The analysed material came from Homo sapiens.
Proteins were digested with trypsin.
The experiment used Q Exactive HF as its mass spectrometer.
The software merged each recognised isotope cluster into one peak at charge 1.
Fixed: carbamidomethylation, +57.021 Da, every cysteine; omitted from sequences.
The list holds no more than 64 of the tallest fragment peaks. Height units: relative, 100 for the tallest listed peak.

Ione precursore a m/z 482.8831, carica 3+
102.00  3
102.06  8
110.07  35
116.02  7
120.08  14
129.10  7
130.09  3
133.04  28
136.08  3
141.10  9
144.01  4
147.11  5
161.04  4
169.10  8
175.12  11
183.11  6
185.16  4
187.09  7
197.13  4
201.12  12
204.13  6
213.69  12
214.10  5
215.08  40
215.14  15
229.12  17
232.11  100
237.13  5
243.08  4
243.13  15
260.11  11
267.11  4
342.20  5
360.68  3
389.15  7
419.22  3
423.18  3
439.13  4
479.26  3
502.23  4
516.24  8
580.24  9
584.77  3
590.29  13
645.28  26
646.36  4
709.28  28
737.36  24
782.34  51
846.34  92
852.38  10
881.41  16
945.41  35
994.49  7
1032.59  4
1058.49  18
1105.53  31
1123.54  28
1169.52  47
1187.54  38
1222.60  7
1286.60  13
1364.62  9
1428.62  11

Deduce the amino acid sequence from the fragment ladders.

Precursor (3+) at m/z 482.8831: neutral mass 1445.627 Da.

In the y series, reading runs from the C-terminus and begins at water plus a proton (19.018):
y1 175.12: +156.10 = R
y 580.24: +405.12 = unidentified residues
y 709.28: +129.04 = E
y 846.34: +137.06 = H
y 945.41: +99.07 = V
y 1058.49: +113.08 = L/I
y 1187.54: +129.05 = E
y 1286.60: +99.06 = V
Final y -> MH+: 160.03 = C(+57.02)

b ladder from the N-terminus, baseline proton = 1.007:
b2 260.11: +259.10 = tentatively C(+57.02) + V, or M + Q, order unknown
b3 389.15: +129.04 = E
b4 502.23: +113.08 = L/I

The steps fix CVELVHE[gap 405.12]R, where a mass stands for residues that they leave open. I and L are not distinguished.

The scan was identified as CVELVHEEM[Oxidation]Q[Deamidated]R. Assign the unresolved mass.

405.12: EM[Oxidation]Q[Deamidated], 405.121 by calculation
Its calculated mass is 1445.628 Da, and the precursor gives 1445.627.

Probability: 98%
Matched peaks:
mz,ion
102.06,imm E
110.07,imm H
133.04,a1
175.12,y1
201.12,int. VE-CO
215.14,int. EL-CO
229.12,int. VE
232.11,a2
237.13,int. VH
243.13,int. EL
260.11,b2
267.11,int. HE
342.20,int. VEL
360.68,b6-H2O^2
389.15,b3
479.26,int. ELVH
502.23,b4
516.24,y4-CH4SO
580.24,y4
645.28,y5-CH4SO
709.28,y5
782.34,y6-CH4SO
846.34,y6
881.41,y7-CH4SO
945.41,y7
994.49,y8-CH4SO
1058.49,y8
1123.54,y9-CH4SO
1169.52,y9-H2O
1187.54,y9
1222.60,y10-CH4SO
1286.60,y10